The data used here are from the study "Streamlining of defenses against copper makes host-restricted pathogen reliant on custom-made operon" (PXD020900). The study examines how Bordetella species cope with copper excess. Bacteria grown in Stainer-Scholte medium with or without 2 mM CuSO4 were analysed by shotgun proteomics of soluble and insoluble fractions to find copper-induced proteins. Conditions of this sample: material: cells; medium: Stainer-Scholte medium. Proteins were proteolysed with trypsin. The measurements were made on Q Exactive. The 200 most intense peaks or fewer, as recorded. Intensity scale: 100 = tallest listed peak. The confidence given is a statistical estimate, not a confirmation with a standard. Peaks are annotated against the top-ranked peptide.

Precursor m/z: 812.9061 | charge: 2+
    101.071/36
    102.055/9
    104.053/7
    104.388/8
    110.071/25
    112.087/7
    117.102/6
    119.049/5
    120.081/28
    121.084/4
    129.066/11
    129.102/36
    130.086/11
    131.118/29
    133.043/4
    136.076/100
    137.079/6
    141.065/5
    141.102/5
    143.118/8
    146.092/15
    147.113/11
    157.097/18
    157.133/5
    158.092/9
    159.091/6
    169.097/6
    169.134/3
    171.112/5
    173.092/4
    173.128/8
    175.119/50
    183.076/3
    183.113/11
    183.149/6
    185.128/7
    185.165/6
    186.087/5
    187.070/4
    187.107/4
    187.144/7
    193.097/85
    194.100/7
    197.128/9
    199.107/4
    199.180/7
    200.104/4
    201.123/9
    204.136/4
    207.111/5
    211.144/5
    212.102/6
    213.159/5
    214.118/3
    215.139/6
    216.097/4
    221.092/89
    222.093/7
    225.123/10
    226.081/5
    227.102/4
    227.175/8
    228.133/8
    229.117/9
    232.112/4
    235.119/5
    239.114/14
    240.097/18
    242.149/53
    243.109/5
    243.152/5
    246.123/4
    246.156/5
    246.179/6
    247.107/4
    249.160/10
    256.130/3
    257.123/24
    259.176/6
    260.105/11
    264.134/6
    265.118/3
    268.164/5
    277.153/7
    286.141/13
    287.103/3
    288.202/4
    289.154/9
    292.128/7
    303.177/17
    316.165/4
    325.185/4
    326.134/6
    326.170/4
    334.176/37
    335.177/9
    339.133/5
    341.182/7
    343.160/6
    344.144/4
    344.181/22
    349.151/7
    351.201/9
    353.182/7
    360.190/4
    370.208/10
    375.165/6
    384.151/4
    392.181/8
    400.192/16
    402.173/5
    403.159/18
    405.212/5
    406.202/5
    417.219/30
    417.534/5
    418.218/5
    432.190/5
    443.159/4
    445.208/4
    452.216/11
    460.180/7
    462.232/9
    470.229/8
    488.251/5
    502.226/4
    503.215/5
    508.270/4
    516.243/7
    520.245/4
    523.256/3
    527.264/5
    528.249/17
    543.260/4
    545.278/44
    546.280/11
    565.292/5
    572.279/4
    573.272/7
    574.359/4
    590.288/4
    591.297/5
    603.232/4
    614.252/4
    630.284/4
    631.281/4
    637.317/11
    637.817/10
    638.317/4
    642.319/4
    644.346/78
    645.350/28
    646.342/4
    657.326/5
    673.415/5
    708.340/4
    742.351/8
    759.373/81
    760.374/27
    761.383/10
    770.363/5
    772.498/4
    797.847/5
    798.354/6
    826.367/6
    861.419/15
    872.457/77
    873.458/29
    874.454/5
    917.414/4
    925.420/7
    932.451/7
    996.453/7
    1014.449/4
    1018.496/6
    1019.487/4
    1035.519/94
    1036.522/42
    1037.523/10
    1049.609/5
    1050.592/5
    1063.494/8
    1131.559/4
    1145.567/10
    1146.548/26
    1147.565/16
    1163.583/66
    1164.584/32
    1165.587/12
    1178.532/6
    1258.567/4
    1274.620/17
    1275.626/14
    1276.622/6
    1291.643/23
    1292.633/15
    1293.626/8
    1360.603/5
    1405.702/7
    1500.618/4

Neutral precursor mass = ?
1623.798 Da; that is (m/z − 1.00728) times 2.

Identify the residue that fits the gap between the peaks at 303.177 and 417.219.
gap=114.042; residue=asparagine (N); residue mass=114.043

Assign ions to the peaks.
175.119 -> y1+ | 303.177 -> y2+ | 417.219 -> y3+ | 545.278 -> y4+ | 644.346 -> y5+ | 759.373 -> y6+ | 872.457 -> y7+ | 1035.519 -> y8+ | 1163.583 -> y9+ | 1291.643 -> y10+ | 221.092 -> b2+ | 334.176 -> b3+ | 462.232 -> b4+ | 590.288 -> b5+ | 158.092 -> y1-NH3+ | 400.192 -> y3-NH3+ | 527.264 -> y4-H2O+ | 528.249 -> y4-NH3+ | 742.351 -> y6-NH3+ | 1018.496 -> y8-NH3+ | 1145.567 -> y9-H2O+ | 1146.548 -> y9-NH3+ | 1274.620 -> y10-NH3+ | 637.317 -> y10-H2O++ | 316.165 -> b3-H2O+ | 445.208 -> b4-NH3+ | 572.279 -> b5-H2O+ | 193.097 -> a2+ | 201.123 -> internal LD-CO | 228.133 -> internal VQ | 229.117 -> internal LD | 242.149 -> internal LQ | 243.109 -> internal QN | 249.160 -> internal YL-CO | 257.123 -> internal QQ | 264.134 -> internal QY-CO | 277.153 -> internal YL | 292.128 -> internal QY | 343.160 -> internal DVQ | 370.208 -> internal LQQ | 392.181 -> internal YLD | 405.212 -> internal YLQ | 101.071 -> immonium Q | 112.087 -> immonium R-NH3 | 136.076 -> immonium Y | 137.079 -> immonium Y M+1 | 194.100 -> a2+ M+1 | 222.093 -> b2+ M+1 | 243.152 -> internal LQ M+1 | 335.177 -> b3+ M+1 | 546.280 -> y4+ M+1 | 637.817 -> y10-H2O++ M+1 | 638.317 -> y10-H2O++ M+2 | 645.350 -> y5+ M+1 | 760.374 -> y6+ M+1 | 761.383 -> y6+ M+2 | 873.458 -> y7+ M+1 | 874.454 -> y7+ M+2 | 1036.522 -> y8+ M+1 | 1037.523 -> y8+ M+2 | 1164.584 -> y9+ M+1 | 1165.587 -> y9+ M+2 | 1275.626 -> y10-NH3+ M+1 | 1276.622 -> y10-NH3+ M+2

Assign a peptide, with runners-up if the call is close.
GYLQQYLDVQNQR, 99%

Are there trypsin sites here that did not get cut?
There are none.

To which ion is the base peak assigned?
The annotation at m/z 136.076 is immonium Y, which stands for the immonium ion of tyrosine.